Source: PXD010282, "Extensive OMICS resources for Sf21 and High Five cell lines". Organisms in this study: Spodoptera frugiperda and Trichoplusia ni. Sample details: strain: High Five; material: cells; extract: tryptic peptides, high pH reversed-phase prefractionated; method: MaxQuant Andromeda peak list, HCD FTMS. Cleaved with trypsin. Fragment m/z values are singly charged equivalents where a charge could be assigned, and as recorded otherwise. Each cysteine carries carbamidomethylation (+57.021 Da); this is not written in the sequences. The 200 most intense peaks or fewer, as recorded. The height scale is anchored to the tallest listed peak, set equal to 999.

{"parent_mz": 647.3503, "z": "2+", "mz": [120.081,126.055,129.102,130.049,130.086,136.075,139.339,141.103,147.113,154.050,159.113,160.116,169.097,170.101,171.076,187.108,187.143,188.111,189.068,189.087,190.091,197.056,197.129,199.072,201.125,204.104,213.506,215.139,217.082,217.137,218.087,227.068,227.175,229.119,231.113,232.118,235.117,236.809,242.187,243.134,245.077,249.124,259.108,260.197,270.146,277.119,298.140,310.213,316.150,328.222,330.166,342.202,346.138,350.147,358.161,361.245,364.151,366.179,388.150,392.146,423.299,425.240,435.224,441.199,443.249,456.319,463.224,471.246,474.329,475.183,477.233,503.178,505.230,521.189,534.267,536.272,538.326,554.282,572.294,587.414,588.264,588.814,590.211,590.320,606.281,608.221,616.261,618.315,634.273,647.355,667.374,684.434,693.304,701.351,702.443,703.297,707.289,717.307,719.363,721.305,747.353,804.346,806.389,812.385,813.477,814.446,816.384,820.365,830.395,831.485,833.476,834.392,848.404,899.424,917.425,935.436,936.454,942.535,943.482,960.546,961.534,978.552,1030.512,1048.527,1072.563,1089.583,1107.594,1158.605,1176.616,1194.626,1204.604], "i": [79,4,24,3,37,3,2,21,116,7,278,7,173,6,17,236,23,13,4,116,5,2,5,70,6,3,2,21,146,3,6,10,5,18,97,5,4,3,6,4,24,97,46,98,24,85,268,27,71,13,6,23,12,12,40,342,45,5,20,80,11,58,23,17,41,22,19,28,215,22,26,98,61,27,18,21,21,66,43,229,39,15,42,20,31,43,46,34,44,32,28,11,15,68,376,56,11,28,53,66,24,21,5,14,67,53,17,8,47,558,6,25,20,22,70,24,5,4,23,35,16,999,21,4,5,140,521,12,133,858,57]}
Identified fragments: 147.11 [y1 +K] | 260.20 [y2 +I] | 361.25 [y3 +T] | 474.33 [y4 +L] | 587.41 [y5 +L] | 702.44 [y6 +D] | 831.49 [y7 +E] | 978.55 [y8 +F] | 1107.59 [y9 +E] | 1194.63 [y10 +S] | 187.11 [b2 +VS] | 316.15 [b3 +E] | 463.22 [b4 +F] | 707.29 [b6 +ED] | 129.10 [y1-H2O] | 130.09 [y1-NH3] | 242.19 [y2-H2O] | 456.32 [y4-H2O] | 684.43 [y6-H2O] | 813.48 [y7-H2O] | 960.55 [y8-H2O] | 961.53 [y8-NH3] | 1089.58 [y9-H2O] | 1176.62 [y10-H2O] | 588.81 [y10-H2O++] | 169.10 [b2-H2O] | 298.14 [b3-H2O] | 159.11 [a2] | 435.22 [a4] | 647.36 [precursor++] | 187.14 [LT-CO internal] | 189.09 [SE-CO internal] | 197.13 [LT-H2O internal] | 199.07 [SE-H2O internal] | 201.13 [DL-CO internal] | 215.14 [LT internal] | 217.08 [SE internal] | 227.07 [ED-H2O internal] | 227.18 [LL internal] | 229.12 [DL internal] | 245.08 [ED internal] | 249.12 [EF-CO internal] | 259.11 [EF-H2O internal] | 277.12 [EF internal] | 310.21 [LLT-H2O internal] | 328.22 [LLT internal] | 342.20 [DLL internal] | 346.14 [SEF-H2O internal] | 358.16 [EDL internal] | 364.15 [SEF internal] | 392.15 [FED internal] | 443.25 [DLLT internal] | 471.25 [EDLL internal] | 505.23 [FEDL internal] | 521.19 [EFED internal] | 120.08 [immonium F] | 160.12 [a2 isotope] | 170.10 [b2-H2O isotope] | 188.11 [b2 isotope] | 190.09 [SE-CO internal isotope] | 218.09 [SE internal isotope]
Ranking:
1. VSEFEDLLTIK [confident]
Molecular formula: C59H96N12O20
Monoisotopic mass: 1292.6864 Da
Error: -0.3 ppm
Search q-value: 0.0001
Source protein: Beta-galactosidase (LOC113504558, A0A7E5WQU6)
Protein positions: 507-517
Precursor neutral mass: 1292.686 Da
Order taken from the database: none